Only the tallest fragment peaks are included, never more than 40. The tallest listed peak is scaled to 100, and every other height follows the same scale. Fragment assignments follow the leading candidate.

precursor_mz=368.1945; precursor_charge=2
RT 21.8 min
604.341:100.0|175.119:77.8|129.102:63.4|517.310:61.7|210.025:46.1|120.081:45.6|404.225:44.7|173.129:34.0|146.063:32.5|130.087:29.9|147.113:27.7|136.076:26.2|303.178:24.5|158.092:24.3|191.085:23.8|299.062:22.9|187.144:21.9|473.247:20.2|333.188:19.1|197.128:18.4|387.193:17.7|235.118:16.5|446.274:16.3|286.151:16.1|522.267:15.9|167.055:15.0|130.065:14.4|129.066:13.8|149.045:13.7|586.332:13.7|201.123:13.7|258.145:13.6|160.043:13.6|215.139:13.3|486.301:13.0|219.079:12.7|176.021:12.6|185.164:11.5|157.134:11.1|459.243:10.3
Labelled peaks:
- 175.119: y1
- 303.178: y3
- 404.225: y4
- 517.310: y5
- 604.341: y6
- 219.079: b2
- 158.092: y1-17
- 286.151: y3-17
- 586.332: y6-18
- 191.085: a2
ID: MSLTGAR
Assignment confidence: probable, 85%
Other candidates: none of these (outside chance, 15%)
Modified residues: none; Molecular formula: C29H54N10O10S; Error: -0.1 ppm; Bonds covered: 5 of 6; Order not fixed by the main ion series: G5-A6

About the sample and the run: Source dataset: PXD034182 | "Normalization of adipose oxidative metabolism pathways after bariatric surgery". Sample species: Homo sapiens. The digestion used trypsin. The instrument was Q Exactive HF, and the fragmentation method was HCD.